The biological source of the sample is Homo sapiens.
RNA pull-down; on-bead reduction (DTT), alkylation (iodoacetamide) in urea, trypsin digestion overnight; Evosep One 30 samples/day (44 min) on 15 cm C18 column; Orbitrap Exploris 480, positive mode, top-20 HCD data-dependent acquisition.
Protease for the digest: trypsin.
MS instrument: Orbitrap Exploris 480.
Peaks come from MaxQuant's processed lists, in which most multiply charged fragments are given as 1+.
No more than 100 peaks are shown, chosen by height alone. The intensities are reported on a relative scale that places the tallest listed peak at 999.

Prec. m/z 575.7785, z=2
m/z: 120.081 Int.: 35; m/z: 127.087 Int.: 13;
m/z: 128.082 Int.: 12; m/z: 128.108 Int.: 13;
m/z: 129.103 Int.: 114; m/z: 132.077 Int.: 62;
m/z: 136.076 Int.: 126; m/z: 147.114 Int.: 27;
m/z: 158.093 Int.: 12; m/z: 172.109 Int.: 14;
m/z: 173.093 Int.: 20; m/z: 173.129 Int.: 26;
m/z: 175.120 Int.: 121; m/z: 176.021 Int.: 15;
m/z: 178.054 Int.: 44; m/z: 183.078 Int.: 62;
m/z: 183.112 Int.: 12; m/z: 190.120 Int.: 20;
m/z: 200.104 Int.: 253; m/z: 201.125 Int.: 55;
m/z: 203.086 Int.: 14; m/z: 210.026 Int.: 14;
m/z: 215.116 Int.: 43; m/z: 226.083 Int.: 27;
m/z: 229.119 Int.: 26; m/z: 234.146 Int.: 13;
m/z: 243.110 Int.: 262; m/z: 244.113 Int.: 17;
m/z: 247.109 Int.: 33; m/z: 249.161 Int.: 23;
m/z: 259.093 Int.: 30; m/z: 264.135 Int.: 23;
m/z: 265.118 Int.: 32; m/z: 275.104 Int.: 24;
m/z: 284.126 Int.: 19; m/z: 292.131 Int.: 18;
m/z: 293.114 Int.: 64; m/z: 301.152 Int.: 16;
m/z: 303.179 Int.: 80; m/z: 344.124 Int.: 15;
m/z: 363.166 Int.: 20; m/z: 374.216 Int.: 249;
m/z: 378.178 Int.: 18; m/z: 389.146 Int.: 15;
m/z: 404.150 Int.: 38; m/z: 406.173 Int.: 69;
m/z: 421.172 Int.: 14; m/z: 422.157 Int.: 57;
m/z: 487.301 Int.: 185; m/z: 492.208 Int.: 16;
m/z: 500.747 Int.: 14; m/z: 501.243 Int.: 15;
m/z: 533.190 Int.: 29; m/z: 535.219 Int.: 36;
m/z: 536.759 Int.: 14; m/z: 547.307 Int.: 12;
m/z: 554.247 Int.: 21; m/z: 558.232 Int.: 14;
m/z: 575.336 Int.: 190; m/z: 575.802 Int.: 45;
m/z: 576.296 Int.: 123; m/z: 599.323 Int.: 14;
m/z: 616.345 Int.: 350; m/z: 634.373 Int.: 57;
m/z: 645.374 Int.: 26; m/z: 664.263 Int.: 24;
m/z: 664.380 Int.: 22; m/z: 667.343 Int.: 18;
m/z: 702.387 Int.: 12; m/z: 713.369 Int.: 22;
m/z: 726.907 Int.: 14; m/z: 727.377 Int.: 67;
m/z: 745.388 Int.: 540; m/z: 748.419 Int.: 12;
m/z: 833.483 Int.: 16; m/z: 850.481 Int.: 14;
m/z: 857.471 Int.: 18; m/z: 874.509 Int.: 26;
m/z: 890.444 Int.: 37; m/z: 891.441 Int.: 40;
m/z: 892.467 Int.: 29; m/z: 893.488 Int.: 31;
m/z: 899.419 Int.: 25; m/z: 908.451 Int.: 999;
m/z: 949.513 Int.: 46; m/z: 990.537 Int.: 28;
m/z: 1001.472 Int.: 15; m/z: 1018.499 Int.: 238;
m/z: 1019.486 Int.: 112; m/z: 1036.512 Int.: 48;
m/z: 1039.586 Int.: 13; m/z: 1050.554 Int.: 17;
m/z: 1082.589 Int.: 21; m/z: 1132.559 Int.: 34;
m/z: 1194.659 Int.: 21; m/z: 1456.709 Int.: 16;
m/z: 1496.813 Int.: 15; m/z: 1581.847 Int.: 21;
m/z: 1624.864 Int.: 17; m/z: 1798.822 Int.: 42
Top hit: (carb)-AQYEEIAQR (0.85); another sequence or form (0.15)
Modifications: carbamylation on the N-terminus | Error: +0.9 ppm | Explained intensity: 70% | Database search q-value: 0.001 | Measured neutral mass: 1149.542 Da
Peak labels:
908.45 y7+
745.39 y6+
616.35 y5+
243.11 b2+
200.10 int AQ
374.22 y3+
1018.50 y8-H2O+
487.30 y4+
136.08 immonium Y
175.12 y1+
1019.49 y8-NH3+
303.18 y2+
406.17 b3+
727.38 y6-H2O+
293.11 int YE
422.16 int YEE
1036.51 y8+
215.12 a2+
891.44 y7-H2O+ M+1
404.15 int YEE-H2O
890.44 y7-H2O+
535.22 b4+
265.12 int YE-CO
259.09 int EE
226.08 b2-NH3+
275.10 int YE-H2O
664.26 b5+
264.14 int QY-CO
292.13 int QY
378.18 a3+
244.11 b2+ M+1
389.15 b3-NH3+
421.17 int QYE
172.11 int AQ-CO
599.32 y5-NH3+
158.09 y1-NH3+